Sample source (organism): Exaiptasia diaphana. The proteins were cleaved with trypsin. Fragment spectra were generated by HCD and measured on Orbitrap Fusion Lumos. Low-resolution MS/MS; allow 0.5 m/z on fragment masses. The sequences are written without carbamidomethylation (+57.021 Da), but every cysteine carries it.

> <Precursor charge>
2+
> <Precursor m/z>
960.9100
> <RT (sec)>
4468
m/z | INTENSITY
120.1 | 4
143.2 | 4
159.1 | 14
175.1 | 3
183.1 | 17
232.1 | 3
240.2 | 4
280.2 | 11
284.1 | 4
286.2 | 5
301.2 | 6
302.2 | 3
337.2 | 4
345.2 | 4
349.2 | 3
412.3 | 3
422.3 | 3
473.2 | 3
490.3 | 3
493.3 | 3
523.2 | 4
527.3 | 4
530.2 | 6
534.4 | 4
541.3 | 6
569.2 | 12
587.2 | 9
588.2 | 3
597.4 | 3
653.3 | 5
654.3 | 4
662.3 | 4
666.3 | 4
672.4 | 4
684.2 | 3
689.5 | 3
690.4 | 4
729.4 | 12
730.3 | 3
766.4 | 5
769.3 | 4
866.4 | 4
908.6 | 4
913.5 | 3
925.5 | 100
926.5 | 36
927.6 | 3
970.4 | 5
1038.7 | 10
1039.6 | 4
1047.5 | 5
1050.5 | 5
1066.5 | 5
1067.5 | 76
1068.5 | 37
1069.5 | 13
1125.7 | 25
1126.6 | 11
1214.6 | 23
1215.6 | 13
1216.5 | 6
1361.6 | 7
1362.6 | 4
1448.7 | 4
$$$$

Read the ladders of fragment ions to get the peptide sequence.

The precursor's neutral mass is 1919.805 Da, given m/z 960.9100 and charge 2+.

y ladder from the C-terminus, baseline water + proton = 19.018:
y1 175.1: +156.1 = R
y3 422.3: +247.2 = a gap, perhaps C(+57.02) + S
y4 493.3: +71.0 = A
y5 653.3: +160.0 = C(+57.02)
y6 766.4: +113.1 = L/I
y7 913.5: +147.1 = F
y8 970.4: +56.9 = G
y9 1067.5: +97.1 = P
y10 1214.6: +147.1 = F
y11 1361.6: +147.0 = F
y12 1448.7: +87.1 = S
End of the y ladder to MH+: 472.1 = residues left unassigned

That gives [gap 472.1]SFFPGFLCA[gap 247.2]R; these steps do not settle the rest. L = Leu or Ile.

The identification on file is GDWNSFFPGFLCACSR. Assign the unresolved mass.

Gap 472.1 -> GDWN (472.171)
Gap 247.2 -> C[Carbamidomethyl]S (247.063)
Its calculated mass is 1919.808 Da, and the precursor gives 1919.805.

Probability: 0.99
Fragment annotation: {"immonium F": 120.1, "immonium W": 159.1, "y(1)": 175.1, "y(3)": 422.3, "b(4)": 473.2, "y(4)": 493.3, "y(9)(2+)": 534.4, "y(5)": 653.3, "b(6)-NH3": 690.4, "y(6)": 766.4, "y(7)": 913.5, "y(8)": 970.4, "y(9)-NH3": 1050.5, "y(9)": 1067.5, "y(9) 13C": 1068.5, "y(10)": 1214.6, "y(10) 13C": 1215.6, "y(11)": 1361.6, "y(11) 13C": 1362.6, "y(12)": 1448.7}